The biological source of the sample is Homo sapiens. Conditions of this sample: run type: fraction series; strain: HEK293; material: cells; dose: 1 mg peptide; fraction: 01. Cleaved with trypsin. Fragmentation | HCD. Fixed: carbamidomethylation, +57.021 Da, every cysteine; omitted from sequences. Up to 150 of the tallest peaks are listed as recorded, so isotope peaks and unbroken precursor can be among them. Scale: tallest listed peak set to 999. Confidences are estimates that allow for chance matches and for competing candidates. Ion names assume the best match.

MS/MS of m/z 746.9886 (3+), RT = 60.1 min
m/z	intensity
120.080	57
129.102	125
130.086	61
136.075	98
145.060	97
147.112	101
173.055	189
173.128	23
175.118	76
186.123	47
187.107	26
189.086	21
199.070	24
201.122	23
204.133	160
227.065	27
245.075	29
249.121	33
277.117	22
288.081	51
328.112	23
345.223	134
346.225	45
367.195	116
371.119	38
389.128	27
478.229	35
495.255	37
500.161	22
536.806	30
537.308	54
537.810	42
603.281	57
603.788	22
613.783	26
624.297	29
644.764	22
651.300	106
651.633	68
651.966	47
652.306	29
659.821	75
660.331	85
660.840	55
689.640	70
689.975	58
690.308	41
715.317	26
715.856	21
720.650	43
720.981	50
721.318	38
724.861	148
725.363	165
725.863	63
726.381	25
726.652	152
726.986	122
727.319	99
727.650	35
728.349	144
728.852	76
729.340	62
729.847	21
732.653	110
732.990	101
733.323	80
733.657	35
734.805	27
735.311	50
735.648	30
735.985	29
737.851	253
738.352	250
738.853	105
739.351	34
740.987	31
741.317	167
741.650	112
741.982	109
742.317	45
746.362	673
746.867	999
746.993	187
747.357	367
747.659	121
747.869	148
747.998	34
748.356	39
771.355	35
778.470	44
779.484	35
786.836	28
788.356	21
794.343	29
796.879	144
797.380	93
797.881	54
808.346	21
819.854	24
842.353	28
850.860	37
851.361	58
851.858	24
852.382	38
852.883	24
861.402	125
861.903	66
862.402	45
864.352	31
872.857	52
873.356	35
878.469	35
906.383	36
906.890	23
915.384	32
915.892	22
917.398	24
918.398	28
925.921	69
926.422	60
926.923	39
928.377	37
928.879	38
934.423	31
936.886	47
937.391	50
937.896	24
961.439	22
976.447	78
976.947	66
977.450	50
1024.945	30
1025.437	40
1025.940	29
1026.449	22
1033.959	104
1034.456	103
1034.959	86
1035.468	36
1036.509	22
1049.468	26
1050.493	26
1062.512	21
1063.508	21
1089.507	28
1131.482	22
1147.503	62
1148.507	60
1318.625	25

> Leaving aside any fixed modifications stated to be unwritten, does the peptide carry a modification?
Modified: yes (carbamylation on the N-terminus).

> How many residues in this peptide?
17 amino acid residues.

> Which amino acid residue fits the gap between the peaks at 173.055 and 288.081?
Gap of 115.026 observed, consistent with residue mass 115.027 for aspartate (D).

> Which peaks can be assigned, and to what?
- 147.112: y1
- 204.133: y2
- 367.195: y3
- 495.255: y4
- 624.297: y5
- 934.423: y7
- 603.281: y9++
- 1318.625: y10
- 659.821: y10++
- 728.349: y11++
- 796.879: y12++
- 861.402: y13++
- 925.921: y14++
- 976.447: y15++
- 651.300: y15+++
- 1033.959: y16++
- 689.640: y16+++
- 173.055: b1
- 288.081: b2
- 389.128: b3
- 734.805: b11++
- 808.346: b12++
- 872.857: b13++
- 936.886: b14++
- 129.102: y1-H2O
- 130.086: y1-NH3
- 186.123: y2-H2O
- 187.107: y2-NH3
- 478.229: y4-NH3
- 917.398: y7-NH3
- 1024.945: y16-H2O++
- 371.119: b3-H2O
- 500.161: b4-H2O
- 644.764: b10-NH3++
- 864.352: b13-NH3++
- 928.377: b14-NH3++
- 145.060: a1
- 740.987: p-H2O+++
- 741.317: p-NH3+++
- 746.993: p+++
- 249.121: FE-CO internal
- 277.117: FE internal
- 120.080: immonium F
- 136.075: immonium Y
- 603.788: y9++ iso1
- 651.633: y15+++ iso1
- 651.966: y15+++ iso2
- 652.306: y15+++ iso3
- 689.975: y16+++ iso1
- 690.308: y16+++ iso2
- 728.852: y11++ iso1
- 741.650: p-NH3+++ iso1
- 741.982: p-NH3+++ iso2
- 742.317: p-NH3+++ iso3
- 797.380: y12++ iso1
- 797.881: y12++ iso2
- 861.903: y13++ iso1
- 862.402: y13++ iso2
- 873.356: b13++ iso1
- 918.398: y7-NH3 iso1
- 926.422: y14++ iso1
- 926.923: y14++ iso2
- 928.879: b14-NH3++ iso1
- 937.391: b14++ iso1
- 937.896: b14++ iso2
- 976.947: y15++ iso1
- 977.450: y15++ iso2
- 1034.456: y16++ iso1
- 1034.959: y16++ iso2
- 1035.468: y16++ iso3

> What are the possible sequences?
* (+43.01)-EDTEEHHLRDYFEQYGK, 99%